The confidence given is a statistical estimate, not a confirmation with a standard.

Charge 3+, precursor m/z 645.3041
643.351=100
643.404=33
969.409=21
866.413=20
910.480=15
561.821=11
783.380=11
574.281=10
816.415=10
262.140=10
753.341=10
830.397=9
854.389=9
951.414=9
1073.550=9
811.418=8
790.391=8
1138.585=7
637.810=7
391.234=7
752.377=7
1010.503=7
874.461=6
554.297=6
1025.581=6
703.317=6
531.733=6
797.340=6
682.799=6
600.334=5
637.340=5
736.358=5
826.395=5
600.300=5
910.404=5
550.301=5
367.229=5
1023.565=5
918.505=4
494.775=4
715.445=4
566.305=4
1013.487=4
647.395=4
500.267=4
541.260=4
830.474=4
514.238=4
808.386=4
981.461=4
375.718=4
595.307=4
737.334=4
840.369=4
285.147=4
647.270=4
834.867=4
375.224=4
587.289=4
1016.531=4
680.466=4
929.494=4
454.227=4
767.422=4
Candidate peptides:
1. LAMHIADNVDTDDFQTK (prob. 0.90)
PTMs: none
Monoisotopic mass: 1932.8887 Da
Mass error: +0.9 ppm
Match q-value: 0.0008
Peak identities: 566.305 [b5+]; 637.340 [b6+]; 752.377 [b7+]; 753.341 [y6+]; 834.867 [b15-H2O++]; 854.389 [y7+]; 866.413 [b8+]; 951.414 [y8-H2O+]; 969.409 [y8+]

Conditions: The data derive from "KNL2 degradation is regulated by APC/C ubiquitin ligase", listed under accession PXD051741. The sample was obtained from Arabidopsis thaliana. Conditions of this sample: extract: IgG bead affinity purification, in-gel tryptic digest. Enzymatic digestion was performed using trypsin. Source instrument: maXis.